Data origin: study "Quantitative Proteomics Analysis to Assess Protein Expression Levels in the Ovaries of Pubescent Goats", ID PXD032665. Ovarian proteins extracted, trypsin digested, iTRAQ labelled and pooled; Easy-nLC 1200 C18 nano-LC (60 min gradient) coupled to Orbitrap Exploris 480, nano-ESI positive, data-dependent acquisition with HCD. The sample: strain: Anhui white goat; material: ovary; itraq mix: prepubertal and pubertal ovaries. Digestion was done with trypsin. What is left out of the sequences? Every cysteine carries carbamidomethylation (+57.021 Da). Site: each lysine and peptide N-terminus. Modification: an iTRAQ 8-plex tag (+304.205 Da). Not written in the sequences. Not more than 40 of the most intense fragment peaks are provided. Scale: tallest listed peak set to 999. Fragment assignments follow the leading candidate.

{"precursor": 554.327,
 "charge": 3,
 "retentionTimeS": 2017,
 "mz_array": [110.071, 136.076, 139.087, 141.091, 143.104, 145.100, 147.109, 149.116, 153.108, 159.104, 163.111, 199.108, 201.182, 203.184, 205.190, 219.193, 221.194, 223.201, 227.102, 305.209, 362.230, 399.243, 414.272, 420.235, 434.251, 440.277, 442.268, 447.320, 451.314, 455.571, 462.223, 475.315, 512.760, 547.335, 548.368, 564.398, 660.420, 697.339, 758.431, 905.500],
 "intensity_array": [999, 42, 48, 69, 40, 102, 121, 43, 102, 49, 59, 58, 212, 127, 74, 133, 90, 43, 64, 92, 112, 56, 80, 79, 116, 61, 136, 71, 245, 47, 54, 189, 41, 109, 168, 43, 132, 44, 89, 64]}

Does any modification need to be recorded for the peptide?
No, there is none to report.

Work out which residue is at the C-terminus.
K, lysine.

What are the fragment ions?
451.314: y(1) +K
548.368: y(2) +P
362.230: b(1) +G
475.315: b(2) +L
758.431: b(5) +PEG
905.500: b(6) +F
447.320: a(2)
199.108: PE-CO internal
227.102: PE internal
110.071: imm H
305.209: cleaved tag

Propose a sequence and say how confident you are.
GLPEGFAHPK - 0.99

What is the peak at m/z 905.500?
m/z 905.500 is identified as b(6), representing the first 6 residues (GLPEGF), charge 1+.

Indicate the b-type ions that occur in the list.
b1, b2, b5 and b6.

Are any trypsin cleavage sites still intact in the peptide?
Count: 0.